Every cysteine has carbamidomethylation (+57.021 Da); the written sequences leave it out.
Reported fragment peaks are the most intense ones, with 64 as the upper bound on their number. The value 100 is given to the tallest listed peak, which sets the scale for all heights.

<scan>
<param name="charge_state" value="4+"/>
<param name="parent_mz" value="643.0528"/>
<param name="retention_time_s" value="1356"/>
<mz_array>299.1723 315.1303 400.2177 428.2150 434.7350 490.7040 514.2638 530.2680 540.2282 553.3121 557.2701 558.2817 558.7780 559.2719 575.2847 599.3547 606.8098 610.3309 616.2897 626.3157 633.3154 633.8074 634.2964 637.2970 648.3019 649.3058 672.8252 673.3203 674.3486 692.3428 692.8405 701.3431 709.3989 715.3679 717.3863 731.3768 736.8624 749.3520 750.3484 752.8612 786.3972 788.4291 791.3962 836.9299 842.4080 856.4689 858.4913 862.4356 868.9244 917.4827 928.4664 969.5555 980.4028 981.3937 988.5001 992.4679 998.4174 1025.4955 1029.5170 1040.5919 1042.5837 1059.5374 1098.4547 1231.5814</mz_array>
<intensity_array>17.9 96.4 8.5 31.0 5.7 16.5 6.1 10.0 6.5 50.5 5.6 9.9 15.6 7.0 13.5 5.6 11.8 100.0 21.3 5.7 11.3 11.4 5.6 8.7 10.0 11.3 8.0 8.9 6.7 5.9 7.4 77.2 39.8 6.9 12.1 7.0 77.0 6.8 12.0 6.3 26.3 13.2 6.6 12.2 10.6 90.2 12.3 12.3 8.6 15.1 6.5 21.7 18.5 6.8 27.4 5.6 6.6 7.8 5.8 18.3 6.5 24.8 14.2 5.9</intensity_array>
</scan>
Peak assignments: {"928.4664": "y7", "1029.5170": "y8 +T", "558.7780": "y9++ +S", "1231.5814": "y10 +D", "616.2897": "y10++", "672.8252": "y11++ +I", "701.3431": "y12++ +G", "736.8624": "y13++ +A", "786.3972": "y14++ +V", "836.9299": "y15++ +T", "558.2817": "y15+++", "998.4174": "b9", "692.3428": "y12-H2O++", "980.4028": "b9-H2O", "692.8405": "y12-H2O++ isotope"}
Suggested sequence: VADTM[Oxidation]ESFTVAGIDSTHDEMLRK, probable
PTMs: oxidation on M5
Formula: C107H173N29O40S2
Protein: PspA/IM30 family protein (MXAN_5703, Q1D0I2)
Protein positions: 150-172

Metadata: Sample from Myxococcus xanthus DK 1622. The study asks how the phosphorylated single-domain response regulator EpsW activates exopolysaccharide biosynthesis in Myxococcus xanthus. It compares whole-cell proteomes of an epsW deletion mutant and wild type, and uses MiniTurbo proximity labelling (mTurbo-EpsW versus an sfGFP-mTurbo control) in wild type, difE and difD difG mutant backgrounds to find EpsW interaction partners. Experimental condition: strain: DK1622 background; material: cells. Digestion was done with trypsin. MS instrument: Orbitrap Exploris 480 | fragmentation: HCD.